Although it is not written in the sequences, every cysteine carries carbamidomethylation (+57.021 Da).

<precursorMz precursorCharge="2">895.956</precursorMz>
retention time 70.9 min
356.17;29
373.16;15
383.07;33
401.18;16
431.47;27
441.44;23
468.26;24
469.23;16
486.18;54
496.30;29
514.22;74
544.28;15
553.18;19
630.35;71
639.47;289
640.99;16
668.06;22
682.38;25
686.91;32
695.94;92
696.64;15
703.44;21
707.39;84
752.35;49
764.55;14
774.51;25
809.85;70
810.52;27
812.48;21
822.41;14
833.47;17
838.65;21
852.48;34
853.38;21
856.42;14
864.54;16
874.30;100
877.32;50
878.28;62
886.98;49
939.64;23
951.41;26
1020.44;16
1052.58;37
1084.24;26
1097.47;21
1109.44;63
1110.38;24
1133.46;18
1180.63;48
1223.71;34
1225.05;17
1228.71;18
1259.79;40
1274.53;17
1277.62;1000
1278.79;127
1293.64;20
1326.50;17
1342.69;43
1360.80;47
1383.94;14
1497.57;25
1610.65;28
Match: GDDLLPAGTEDYIHIR(+6), probability 99%
Matched intensity: 67%
Fragment ions:
mz,ion
707.39,y5
1052.58,y8
1109.44,y9
1180.63,y10
1277.62,y11
639.47,y11++
695.94,y12++
752.35,y13++
809.85,y14++
401.18,b4
514.22,b5
682.38,b7
1497.57,b14
1610.65,b15
383.07,b4-H2O
496.30,b5-H2O
1342.69,b13-H2O
486.18,a5
812.48,a9
886.98,precursor-H2O++
1110.38,y9 iso1
1278.79,y11 iso1

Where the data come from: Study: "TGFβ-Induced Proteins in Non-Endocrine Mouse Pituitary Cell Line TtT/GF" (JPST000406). Sample origin: Mus musculus. Conditions of this sample: strain: TtT/GF; material: cultured cells; silac mix: vehicle (light) and SB431542 TGFβ receptor I inhibitor (heavy); fraction: fraction 3. Protein digestion was performed with trypsin. Analysis was carried out on LTQ Orbitrap. Fragment tolerance: 0.5 m/z.